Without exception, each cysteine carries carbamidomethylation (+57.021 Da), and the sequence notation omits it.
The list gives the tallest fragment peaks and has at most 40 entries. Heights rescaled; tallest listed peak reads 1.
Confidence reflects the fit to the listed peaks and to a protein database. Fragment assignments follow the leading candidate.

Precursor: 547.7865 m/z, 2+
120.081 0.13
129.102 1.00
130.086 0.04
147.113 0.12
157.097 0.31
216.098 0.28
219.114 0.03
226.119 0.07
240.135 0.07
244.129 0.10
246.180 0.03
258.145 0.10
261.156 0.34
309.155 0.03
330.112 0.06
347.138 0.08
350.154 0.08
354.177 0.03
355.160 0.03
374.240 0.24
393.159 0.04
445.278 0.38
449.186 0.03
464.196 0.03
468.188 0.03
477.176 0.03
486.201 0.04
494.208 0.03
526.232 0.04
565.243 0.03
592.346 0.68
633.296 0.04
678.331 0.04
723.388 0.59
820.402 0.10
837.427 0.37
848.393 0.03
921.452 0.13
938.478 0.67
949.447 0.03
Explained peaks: 147.113 y1 +K, 261.156 y2 +N, 374.240 y3 +L, 445.278 y4 +A, 592.346 y5 +F, 723.388 y6 +M, 837.427 y7 +N, 938.478 y8 +T, 157.097 b2 +GV, 258.145 b3 +T, 130.086 y1-NH3, 244.129 y2-NH3, 820.402 y7-NH3, 921.452 y8-NH3, 240.135 b3-H2O, 354.177 b4-H2O, 355.160 b4-NH3, 486.201 b5-NH3, 129.102 a2, 216.098 int(TN), 219.114 int(FA), 347.138 int(TNM), 350.154 int(MFA), 393.159 int(NMF), 464.196 int(NMFA), 494.208 int(TNMF), 120.081 immonium F
Candidate: GVTNMFALNK
Match confidence: confident
Modifications: none | Intensity explained: 93% | Observed mass: 1093.558 Da | Order not shown by the fragments: G1-V2

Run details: The study covers Spodoptera frugiperda and Trichoplusia ni. Conditions of this sample: strain: High Five; material: cells; extract: tryptic peptides, high pH reversed-phase prefractionated; method: MaxQuant Andromeda peak list, HCD FTMS. Proteolytic enzyme: trypsin. Charge deconvolution was applied to those fragments whose charge was readable.